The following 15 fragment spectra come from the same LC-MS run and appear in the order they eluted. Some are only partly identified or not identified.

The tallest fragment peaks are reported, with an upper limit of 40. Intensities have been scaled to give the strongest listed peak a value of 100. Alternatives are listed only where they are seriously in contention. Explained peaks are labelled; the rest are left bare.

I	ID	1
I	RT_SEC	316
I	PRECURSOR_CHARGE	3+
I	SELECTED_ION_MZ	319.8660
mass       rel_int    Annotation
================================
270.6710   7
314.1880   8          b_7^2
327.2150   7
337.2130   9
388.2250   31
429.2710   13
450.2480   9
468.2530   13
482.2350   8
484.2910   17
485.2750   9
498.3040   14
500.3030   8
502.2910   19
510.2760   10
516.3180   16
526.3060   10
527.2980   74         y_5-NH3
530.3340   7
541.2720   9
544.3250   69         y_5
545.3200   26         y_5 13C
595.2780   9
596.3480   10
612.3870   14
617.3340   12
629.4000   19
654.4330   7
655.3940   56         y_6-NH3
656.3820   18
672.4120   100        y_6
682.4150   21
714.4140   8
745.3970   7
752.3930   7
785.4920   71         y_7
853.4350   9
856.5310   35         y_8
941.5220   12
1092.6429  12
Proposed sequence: TAIKGVGRR 85%
Backbone bonds with an ion: 5 of 8

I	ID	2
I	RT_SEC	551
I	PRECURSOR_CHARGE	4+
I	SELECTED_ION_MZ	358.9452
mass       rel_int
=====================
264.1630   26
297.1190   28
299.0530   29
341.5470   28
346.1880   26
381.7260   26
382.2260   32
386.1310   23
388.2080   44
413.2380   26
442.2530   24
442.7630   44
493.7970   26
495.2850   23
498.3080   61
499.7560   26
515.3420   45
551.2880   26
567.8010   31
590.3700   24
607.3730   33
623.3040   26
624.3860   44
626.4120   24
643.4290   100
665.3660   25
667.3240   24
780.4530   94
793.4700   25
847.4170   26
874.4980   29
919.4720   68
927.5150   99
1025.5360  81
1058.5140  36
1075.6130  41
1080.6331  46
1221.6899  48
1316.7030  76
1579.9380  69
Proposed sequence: no confident match

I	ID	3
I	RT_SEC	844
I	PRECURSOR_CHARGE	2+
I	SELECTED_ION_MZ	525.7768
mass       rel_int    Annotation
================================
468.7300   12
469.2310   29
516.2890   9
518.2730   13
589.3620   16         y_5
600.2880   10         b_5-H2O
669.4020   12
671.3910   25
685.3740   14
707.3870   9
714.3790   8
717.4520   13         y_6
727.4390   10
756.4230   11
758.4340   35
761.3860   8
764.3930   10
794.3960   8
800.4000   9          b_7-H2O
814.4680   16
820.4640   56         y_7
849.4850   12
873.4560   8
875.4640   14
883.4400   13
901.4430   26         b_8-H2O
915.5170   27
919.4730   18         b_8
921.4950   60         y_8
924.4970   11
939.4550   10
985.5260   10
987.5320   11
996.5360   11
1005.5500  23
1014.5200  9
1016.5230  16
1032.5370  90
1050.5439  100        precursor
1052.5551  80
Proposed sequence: ETCKRISTI 95%
Backbone bonds with an ion: 5 of 8

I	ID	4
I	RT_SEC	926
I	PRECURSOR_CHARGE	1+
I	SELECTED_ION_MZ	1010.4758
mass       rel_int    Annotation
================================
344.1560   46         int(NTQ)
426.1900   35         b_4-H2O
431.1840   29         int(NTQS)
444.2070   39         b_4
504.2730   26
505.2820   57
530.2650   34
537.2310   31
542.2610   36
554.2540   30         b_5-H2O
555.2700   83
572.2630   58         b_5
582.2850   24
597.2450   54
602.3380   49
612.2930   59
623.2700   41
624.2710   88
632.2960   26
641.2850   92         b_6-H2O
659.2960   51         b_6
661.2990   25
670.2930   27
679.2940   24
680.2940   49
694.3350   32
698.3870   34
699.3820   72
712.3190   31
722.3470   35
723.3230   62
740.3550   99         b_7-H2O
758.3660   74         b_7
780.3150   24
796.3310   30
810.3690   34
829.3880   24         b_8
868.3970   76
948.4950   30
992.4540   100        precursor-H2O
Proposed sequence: EVNTQSVAY 95%
Backbone bonds with an ion: 5 of 8

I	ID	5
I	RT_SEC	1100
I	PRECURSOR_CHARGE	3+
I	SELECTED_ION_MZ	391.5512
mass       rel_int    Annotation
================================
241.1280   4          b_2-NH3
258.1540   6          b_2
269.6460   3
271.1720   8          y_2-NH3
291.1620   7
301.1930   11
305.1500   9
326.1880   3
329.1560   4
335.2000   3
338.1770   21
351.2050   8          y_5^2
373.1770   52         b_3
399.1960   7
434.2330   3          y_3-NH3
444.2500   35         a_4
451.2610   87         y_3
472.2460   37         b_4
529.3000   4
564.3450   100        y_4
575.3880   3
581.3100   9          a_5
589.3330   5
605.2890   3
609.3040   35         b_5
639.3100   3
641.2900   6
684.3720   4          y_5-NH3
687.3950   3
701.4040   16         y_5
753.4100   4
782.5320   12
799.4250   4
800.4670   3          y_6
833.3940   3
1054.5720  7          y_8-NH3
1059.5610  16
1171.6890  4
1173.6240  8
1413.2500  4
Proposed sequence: TRDVHIYRL 95%
Backbone bonds with an ion: 5 of 8

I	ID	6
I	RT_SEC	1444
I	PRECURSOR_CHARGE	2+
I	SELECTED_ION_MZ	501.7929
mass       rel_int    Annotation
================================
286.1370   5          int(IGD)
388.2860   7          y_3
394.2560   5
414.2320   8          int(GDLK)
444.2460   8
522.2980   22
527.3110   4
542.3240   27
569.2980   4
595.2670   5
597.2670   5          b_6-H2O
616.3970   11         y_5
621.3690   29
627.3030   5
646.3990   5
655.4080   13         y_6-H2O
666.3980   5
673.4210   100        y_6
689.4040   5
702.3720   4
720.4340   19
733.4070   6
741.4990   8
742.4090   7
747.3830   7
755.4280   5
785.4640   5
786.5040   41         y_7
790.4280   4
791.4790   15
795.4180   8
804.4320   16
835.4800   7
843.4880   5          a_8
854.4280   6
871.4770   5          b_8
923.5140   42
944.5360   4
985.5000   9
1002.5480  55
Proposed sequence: DTIGDLKKL 95%
Backbone bonds with an ion: 5 of 8

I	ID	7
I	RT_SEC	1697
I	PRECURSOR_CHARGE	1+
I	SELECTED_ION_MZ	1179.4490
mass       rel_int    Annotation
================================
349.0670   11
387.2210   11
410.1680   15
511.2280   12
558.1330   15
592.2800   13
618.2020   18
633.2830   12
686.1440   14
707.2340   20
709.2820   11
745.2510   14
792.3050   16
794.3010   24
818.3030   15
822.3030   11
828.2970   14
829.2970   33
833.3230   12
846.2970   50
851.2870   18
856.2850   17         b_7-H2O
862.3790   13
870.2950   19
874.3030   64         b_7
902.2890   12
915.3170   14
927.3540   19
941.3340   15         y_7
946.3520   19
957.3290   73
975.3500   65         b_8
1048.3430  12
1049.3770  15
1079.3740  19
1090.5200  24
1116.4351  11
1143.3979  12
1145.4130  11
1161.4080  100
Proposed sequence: THFDDEETW 95%
Backbone bonds with an ion: 3 of 8

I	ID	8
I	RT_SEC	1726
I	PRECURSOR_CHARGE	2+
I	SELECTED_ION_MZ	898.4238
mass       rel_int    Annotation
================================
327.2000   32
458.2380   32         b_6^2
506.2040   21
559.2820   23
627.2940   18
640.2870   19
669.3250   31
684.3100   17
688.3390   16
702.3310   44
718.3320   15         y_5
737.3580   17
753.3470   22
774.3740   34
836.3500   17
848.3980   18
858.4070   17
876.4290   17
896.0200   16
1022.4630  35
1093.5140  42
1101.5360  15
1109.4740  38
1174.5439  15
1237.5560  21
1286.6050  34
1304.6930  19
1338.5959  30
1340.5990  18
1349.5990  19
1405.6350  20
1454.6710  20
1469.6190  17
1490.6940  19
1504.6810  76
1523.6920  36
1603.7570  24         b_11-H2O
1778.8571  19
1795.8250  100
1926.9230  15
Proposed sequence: EEWRWKYEEERR 60%

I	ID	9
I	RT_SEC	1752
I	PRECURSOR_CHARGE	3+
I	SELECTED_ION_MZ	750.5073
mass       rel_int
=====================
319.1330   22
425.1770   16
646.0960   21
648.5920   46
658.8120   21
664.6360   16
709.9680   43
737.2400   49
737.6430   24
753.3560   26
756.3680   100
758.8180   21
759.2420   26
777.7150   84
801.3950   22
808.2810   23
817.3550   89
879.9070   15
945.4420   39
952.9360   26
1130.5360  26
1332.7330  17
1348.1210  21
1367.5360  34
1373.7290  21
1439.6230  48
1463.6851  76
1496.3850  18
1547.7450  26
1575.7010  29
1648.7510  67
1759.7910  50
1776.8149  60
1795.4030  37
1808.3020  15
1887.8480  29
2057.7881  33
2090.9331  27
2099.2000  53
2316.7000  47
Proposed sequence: no peptide assigned

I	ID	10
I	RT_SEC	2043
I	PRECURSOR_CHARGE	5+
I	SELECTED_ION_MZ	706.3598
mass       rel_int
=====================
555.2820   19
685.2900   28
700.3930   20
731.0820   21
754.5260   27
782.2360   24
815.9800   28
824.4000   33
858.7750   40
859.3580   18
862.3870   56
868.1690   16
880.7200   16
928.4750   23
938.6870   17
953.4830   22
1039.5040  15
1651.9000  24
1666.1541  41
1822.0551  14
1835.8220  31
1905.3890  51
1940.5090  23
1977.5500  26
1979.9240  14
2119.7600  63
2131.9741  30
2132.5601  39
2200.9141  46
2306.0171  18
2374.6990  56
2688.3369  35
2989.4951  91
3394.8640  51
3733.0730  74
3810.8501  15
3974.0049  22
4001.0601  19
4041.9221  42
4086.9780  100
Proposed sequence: not identified

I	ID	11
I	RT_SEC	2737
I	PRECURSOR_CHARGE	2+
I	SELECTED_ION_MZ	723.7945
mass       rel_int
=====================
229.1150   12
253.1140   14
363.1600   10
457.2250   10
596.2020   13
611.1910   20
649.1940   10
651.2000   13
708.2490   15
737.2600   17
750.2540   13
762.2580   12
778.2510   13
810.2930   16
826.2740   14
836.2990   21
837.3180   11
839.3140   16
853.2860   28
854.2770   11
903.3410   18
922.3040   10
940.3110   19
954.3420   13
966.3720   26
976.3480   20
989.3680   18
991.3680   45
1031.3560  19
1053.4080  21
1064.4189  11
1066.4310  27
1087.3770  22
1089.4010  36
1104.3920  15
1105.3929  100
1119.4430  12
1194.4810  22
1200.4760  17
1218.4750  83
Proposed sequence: unassigned

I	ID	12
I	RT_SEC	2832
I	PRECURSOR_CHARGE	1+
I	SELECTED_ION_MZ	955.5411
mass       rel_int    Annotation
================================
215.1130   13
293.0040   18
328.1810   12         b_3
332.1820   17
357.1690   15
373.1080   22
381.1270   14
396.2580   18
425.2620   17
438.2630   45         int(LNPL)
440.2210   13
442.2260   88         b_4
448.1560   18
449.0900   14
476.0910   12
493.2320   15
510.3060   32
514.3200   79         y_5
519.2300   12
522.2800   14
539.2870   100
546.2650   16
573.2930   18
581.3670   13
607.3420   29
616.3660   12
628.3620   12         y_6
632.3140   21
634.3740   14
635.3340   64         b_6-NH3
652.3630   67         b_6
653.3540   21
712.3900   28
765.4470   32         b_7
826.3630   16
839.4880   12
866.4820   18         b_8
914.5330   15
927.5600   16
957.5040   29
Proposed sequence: DVLNPLITA 98%
Backbone bonds with an ion: 5 of 8

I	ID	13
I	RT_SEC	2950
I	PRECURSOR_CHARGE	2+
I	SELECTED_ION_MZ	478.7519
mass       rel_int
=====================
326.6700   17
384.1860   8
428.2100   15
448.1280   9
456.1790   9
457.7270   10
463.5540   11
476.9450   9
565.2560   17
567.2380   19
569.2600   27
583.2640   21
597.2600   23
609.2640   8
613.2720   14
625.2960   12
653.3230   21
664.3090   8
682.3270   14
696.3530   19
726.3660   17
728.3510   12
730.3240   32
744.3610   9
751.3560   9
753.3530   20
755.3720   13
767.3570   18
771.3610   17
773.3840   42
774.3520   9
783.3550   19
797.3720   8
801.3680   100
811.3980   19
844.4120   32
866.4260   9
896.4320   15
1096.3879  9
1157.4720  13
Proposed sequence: no confident match

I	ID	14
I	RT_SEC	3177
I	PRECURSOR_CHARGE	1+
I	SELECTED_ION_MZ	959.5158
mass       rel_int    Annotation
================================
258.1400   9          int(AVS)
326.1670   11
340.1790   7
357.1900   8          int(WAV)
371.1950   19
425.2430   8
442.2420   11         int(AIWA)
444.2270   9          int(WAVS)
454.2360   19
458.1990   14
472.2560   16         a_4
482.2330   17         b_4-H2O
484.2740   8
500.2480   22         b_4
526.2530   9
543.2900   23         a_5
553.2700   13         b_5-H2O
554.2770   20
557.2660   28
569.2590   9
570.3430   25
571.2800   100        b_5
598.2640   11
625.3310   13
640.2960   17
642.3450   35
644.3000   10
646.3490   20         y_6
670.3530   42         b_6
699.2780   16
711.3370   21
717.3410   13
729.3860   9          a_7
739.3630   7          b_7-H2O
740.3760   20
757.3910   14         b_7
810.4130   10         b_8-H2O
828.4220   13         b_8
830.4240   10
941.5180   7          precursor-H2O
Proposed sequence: EAIWAVSAL 95%
Backbone bonds with an ion: 6 of 8

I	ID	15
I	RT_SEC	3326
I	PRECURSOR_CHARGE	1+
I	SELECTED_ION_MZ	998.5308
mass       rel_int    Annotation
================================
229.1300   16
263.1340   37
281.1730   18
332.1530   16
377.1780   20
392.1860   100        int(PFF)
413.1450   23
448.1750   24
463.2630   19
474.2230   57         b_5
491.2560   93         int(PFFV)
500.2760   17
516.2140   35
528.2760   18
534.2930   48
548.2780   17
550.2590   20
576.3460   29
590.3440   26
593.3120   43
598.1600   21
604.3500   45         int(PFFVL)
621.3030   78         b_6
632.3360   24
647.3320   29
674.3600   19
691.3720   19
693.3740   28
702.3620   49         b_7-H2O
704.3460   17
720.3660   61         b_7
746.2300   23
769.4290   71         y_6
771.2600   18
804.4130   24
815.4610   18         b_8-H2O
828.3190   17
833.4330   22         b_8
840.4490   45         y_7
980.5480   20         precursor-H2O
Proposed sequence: SAAPFFVLF 80%; IM[Oxidation]VNFVLF 15%

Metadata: The sample comes from Homo sapiens. The sample: material: pleural effusion cells; clinical group: epithelioid malignant pleural mesothelioma; extract: HLA class I peptides (W6/32 immunoprecipitation). The peptides were not produced by a protease digestion step. Run on Bruker Daltonics timsTOF series.